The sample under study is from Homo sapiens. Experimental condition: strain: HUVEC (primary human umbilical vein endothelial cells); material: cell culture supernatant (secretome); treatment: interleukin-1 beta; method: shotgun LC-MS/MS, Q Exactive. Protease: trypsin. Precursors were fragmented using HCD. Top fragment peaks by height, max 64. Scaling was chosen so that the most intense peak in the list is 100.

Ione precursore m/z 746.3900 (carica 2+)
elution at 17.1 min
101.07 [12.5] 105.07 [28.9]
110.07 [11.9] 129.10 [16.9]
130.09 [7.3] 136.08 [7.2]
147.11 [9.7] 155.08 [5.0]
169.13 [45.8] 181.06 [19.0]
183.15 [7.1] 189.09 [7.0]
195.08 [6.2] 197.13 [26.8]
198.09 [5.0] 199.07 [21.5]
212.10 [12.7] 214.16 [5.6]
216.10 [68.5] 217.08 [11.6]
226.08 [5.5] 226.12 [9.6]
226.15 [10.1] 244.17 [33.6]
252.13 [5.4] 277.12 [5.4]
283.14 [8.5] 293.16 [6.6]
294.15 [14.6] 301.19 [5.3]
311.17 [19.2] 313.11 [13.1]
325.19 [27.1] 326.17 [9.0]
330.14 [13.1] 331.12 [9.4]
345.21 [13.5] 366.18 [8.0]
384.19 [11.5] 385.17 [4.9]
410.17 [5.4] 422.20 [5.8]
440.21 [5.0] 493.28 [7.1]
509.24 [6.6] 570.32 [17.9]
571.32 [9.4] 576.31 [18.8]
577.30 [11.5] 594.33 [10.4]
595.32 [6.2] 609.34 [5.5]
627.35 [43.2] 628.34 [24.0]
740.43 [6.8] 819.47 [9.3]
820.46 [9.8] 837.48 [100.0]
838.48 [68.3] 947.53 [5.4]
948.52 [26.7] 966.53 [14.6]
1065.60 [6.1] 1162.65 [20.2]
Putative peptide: SQNPVQ[Deamidated]PIGPQTPK (confidence 0.90)
Modified residues: deamidation on Q6 | Molecular formula: C65H106N18O22 | Monoisotopic mass: 1490.7729 Da | Explained intensity: 65% | Backbone bonds with an ion: 11 of 13 | Protein: Interstitial collagenase (MMP1, P03956) | Precursor neutral mass: 1490.765 Da | Residues the ladder does not order: S1-Q2, P10-Q11
Matched peaks: 837.48 -> y8, 216.10 -> b2, 169.13 -> internal PV-CO, 627.35 -> y6, 244.17 -> y2, 197.13 -> internal PV, 948.52 -> y9-H2O, 199.07 -> b2-NH3, 1162.65 -> y11, 311.17 -> internal NPV, 570.32 -> y5, 129.10 -> y1-H2O, 966.53 -> y9, 345.21 -> y3, 313.11 -> b3-NH3, 330.14 -> b3, 212.10 -> internal NP, 101.07 -> Q immonium, 384.19 -> internal GPQT, 594.33 -> internal PIGPQT, 226.15 -> y2-H2O, 820.46 -> y8-NH3, 147.11 -> y1, 226.12 -> internal PQ, 819.47 -> y8-H2O, 283.14 -> internal GPQ, 130.09 -> y1-NH3, 493.28 -> internal PIGPQ, 740.43 -> y7, 509.24 -> b5-NH3, 1065.60 -> y10, 609.34 -> y6-H2O, 410.17 -> b4-NH3, 198.09 -> b2-H2O, 155.08 -> internal GP, 440.21 -> internal NPVQ[Deamidated]